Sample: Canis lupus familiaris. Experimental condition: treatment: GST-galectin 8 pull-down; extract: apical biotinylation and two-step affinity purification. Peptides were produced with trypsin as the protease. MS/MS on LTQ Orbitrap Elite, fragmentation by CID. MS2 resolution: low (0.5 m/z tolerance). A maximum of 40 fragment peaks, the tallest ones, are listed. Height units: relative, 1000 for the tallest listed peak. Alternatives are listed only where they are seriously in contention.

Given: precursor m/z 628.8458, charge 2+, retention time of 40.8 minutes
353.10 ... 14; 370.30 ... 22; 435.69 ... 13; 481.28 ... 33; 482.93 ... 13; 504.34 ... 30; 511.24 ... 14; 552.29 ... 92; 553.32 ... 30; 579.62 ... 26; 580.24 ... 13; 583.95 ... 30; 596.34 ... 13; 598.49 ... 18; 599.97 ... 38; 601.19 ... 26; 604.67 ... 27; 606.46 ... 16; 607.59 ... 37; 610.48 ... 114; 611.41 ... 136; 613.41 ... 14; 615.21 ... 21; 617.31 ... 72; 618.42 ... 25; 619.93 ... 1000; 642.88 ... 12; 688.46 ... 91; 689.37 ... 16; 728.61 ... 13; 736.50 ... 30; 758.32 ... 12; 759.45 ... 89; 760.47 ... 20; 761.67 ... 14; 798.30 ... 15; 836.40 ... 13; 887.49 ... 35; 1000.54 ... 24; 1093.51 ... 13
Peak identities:
y4	504.34
y5	617.31
y6	688.46
y7	759.45
y8	887.49
y9	1000.54
b3	370.30
b4-NH3	481.28
b5-NH3	552.29
b7-NH3	736.50
precursor-H2O^2+	619.93
b5-NH3 iso1	553.32
y5 iso1	618.42
y6 iso1	689.37
y7 iso1	760.47
Shortlist: {"QQLQAALEEVK": "very strong, 99%"}
Mods: none
Formula: C54H93N15O19
Theoretical neutral mass: 1255.6772 Da
Share of listed intensity explained: 70%
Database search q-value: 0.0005
Measured neutral mass: 1255.677 Da